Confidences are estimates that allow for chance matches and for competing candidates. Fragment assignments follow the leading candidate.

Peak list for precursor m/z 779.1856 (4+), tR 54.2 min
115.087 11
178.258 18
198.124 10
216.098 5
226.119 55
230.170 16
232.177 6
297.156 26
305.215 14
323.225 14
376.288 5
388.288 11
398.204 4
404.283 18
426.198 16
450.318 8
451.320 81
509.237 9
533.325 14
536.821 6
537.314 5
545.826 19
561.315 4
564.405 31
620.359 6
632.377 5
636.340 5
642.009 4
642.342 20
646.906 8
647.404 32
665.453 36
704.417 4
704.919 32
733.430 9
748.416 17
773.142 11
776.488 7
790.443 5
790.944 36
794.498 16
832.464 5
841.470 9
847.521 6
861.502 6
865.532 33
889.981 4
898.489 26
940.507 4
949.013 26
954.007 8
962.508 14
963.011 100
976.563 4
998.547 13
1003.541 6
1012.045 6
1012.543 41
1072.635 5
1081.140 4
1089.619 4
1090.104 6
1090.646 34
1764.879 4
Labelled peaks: 198.124: int(PQ-CO); 216.098: int(SQ); 226.119: int(PQ); 297.156: int(PQA); 305.215: cleaved tag; 376.288: a1; 404.283: b1; 426.198: int(PQAE); 451.320: y1; 533.325: b2; 536.821: y7-H2O²⁺; 537.314: y7-NH3²⁺; 545.826: y7²⁺; 564.405: y2; 620.359: b3; 647.404: b6²⁺; 665.453: y3; 704.919: b7²⁺; 733.430: b8²⁺; 748.416: b4; 776.488: y4-H2O; 790.944: b9²⁺; 794.498: y4; 832.464: b10-H2O²⁺; 841.470: b10²⁺; 847.521: y5-H2O; 861.502: b5; 865.532: y5; 889.981: b11-NH3²⁺; 898.489: b11²⁺; 954.007: b12-H2O²⁺; 963.011: b12²⁺; 976.563: y6-NH3; 1003.541: b13-H2O²⁺; 1012.543: b13²⁺; 1072.635: y7-H2O; 1090.646: y7
Candidate peptides: {"(+304.21)-VESQLK(+304.21)DGDTNEVPQAETLK(+304.21)": "99%"}
Theoretical neutral mass: 3112.7074 Da | Bond coverage: 18 of 19 | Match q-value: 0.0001 | Organism: Mus musculus | Order not shown by the fragments: P14-Q15

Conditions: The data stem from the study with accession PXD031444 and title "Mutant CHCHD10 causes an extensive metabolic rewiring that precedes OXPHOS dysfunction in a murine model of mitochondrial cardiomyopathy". Sample from Mus musculus. Recorded for this sample: material: heart. The proteins underwent trypsin digestion. Which instrument and fragmentation? Orbitrap Fusion Lumos and HCD.